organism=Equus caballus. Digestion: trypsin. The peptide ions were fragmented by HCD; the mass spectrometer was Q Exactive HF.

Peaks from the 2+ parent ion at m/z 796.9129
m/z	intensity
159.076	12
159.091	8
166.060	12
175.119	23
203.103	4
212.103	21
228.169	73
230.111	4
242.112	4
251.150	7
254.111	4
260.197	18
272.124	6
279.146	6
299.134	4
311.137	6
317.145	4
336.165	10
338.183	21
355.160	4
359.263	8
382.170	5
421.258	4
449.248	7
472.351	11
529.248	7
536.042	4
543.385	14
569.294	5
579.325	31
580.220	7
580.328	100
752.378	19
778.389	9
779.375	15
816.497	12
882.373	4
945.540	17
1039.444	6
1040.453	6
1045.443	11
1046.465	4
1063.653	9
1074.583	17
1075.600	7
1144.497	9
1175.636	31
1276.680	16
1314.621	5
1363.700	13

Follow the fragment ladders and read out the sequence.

In neutral form, the 2+ precursor at m/z 796.9129 has a mass of 1591.811 Da.

y ladder, read from the C-terminal end, beginning with water plus a proton (19.018):
y2 260.197: +241.179 = possibly K + L/I
y3 359.263: +99.066 = V
y4 472.351: +113.088 = L/I
y5 543.385: +71.034 = A
y7 816.497: +273.112 = possibly C(+57.02) + L/I, or S + W
y8 945.540: +129.043 = E
y9 1074.583: +129.043 = E
y10 1175.636: +101.053 = T
y11 1276.680: +101.044 = T
y12 1363.700: +87.020 = S
Last y ion to whole peptide (MH+): 229.12 = possibly Q + T

b-ion ladder, read starting at the N-terminus, from a single proton (1.007):
b2 159.076: +158.069 = possibly A + S, or G + T
b3 230.111: +71.035 = A
b4 317.145: +87.034 = S

Partial sequence: {158.069}ASTTEE{273.112}ALV{241.179}. L stands for leucine or isoleucine, which have the same mass.

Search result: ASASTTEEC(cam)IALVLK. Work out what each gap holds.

158.069: AS, 158.069 by calculation
273.112: C(cam)I, 273.115 by calculation
241.179: LK, 241.179 by calculation
Whole peptide: calculated 1591.813 Da, measured 1591.811.

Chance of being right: 99%
Ion assignments: b2 (159.076), b3-H2O (212.103), b3 (230.111), y2 (260.197), b4-H2O (299.134), b4 (317.145), y3 (359.263), y4 (472.351), y5 (543.385), y7 (816.497), y8 (945.540), y9 (1074.583), y10 (1175.636), y11 (1276.680), y12 (1363.700)